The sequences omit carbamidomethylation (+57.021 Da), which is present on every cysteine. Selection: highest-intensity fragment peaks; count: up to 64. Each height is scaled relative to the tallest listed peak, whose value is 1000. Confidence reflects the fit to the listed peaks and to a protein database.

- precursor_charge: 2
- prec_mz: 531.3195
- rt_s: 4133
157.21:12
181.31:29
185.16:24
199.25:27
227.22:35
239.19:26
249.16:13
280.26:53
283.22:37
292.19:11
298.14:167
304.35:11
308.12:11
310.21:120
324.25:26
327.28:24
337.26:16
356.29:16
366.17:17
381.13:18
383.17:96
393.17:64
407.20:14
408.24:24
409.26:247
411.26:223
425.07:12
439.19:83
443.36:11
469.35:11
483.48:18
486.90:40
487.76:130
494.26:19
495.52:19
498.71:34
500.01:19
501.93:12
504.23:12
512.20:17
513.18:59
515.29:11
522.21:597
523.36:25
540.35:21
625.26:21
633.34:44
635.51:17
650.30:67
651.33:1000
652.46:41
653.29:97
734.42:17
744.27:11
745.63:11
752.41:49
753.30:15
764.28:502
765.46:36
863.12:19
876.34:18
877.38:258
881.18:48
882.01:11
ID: SPLLEIVER(+6) (high)
Theoretical neutral mass: 1060.6224 Da | Mass error: +1.9 ppm | Protein: Twinfilin-1 (Twf1, Q91YR1) | Position in protein: 277-285 | Taxon: Mus musculus | Precursor neutral mass: 1060.624 Da | Stretches of unproven order: none
Peak annotations:
y1	181.31
y2	310.21
y3	409.26
y5	651.33
y6	764.28
y7	877.38
y7²⁺	439.19
y8²⁺	487.76
b2	185.16
b3	298.14
b4	411.26
b5	540.35
b6	653.29
b7	752.41
y5-H2O	633.34
b3-H2O	280.26
b4-H2O	393.17
a6	625.26
y6²⁺ or a4	383.17
y5+i	652.46
b7+i	753.30
y6+i	765.46

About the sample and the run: The sample was taken from Mus musculus. Experimental condition: strain: TtT/GF; material: cultured cells; silac mix: vehicle (light) and TGFβ (heavy); fraction: fraction 4. Digestion was done with trypsin. The spectra were recorded on LTQ Orbitrap. Fragment tolerance: 0.5 m/z.